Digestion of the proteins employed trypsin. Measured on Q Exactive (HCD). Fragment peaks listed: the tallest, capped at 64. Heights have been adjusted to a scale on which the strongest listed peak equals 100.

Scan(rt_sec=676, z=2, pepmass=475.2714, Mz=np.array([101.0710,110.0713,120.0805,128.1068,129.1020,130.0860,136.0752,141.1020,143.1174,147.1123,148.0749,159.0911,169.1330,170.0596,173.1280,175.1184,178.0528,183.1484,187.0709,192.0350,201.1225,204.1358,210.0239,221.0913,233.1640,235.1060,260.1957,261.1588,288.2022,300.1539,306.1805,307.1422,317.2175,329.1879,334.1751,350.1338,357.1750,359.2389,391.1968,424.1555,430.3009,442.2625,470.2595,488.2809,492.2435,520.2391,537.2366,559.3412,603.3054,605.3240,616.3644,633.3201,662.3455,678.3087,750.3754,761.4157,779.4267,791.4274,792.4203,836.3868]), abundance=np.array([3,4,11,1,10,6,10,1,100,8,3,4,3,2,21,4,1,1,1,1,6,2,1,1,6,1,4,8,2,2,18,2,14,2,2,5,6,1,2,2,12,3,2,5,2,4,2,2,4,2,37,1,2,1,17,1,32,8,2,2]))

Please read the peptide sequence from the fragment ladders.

The precursor m/z of 475.2714 at charge 2+ translates to a neutral mass of 948.528 Da.

y series, read from the C-terminus, starting from water plus a proton (19.018):
y1 147.1123: +128.0945 = K
y2 260.1957: +113.0834 = L/I
y3 317.2175: +57.0218 = G
y4 430.3009: +113.0834 = L/I
y5 559.3412: +129.0403 = E
y6 616.3644: +57.0232 = G
y7 779.4267: +163.0623 = Y
Remainder from the last y ion to MH+: 170.11 = L/I with the terminal +57.02

b series read N-terminus first; origin at a proton (1.007):
b ion 334.1751: +333.1678 = a gap of unknown composition
b ion 391.1968: +57.0217 = G
b ion 520.2391: +129.0423 = E
b ion 633.3201: +113.0810 = L/I
From the last b ion up to MH+ less water: 298.20 = a gap of unknown composition

Matched peptide: [+57.0215]-IYGEIGLK. Calculated mass: 948.528 Da. The mass differences alone cannot distinguish L from I.

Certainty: highly likely, 85%
Peak annotations: y1-H2O = 129.1020; y1-NH3 = 130.0860; immonium Y = 136.0752; a1 = 143.1174; y1 = 147.1123; internal-GE = 187.0709; internal-YG = 221.0913; y2 = 260.1957; internal-GEI = 300.1539; a2 = 306.1805; y3 = 317.2175; b2 = 334.1751; internal-YGE = 350.1338; internal-GEIG = 357.1750; b3 = 391.1968; y4 = 430.3009; a4 = 492.2435; b4 = 520.2391; y5 = 559.3412; a5 = 605.3240; y6 = 616.3644; b5 = 633.3201; y7-H2O = 761.4157; y7 = 779.4267